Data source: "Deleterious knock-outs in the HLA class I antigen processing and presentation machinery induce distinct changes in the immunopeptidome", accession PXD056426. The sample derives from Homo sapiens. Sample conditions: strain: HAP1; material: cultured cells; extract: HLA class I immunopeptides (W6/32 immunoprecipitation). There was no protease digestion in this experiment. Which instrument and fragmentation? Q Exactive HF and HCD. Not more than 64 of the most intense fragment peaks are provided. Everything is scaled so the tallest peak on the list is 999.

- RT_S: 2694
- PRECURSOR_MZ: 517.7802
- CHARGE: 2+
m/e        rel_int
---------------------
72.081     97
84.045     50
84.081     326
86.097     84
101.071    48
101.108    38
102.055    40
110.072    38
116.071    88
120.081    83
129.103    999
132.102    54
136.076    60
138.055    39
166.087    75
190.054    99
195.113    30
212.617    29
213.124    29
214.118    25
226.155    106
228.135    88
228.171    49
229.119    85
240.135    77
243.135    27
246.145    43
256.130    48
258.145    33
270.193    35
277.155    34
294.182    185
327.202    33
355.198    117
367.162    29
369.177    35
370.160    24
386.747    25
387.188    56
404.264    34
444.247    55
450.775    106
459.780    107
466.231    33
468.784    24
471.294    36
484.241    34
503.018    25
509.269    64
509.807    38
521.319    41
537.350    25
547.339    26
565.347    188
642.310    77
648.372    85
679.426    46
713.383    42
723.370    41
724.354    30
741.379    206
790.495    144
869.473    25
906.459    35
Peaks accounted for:
72.08  V immonium
84.05  E-H2O immonium
84.08  K-NH3 immonium
101.11  a1
102.06  E immonium
120.08  F immonium
166.09  y1
240.14  b2-H2O
256.13  int. PSA
258.15  b2
277.16  y2-NH3
294.18  y2
355.20  int. PSAV
369.18  b3-H2O
370.16  b3-NH3
387.19  b3
466.23  b4-H2O
484.24  b4
509.27  parent-NH3++
642.31  b6
648.37  y6
713.38  a7
723.37  b7-H2O
724.35  b7-NH3
741.38  b7
869.47  b8
906.46  y8
Leading candidate: KEEPSAVKF
Reliability: firm
Modifications: none; Mass error: +1.4 ppm; Share of listed intensity explained: 40%; Bonds covered: 7 of 8; Stretches of unproven order: S5-A6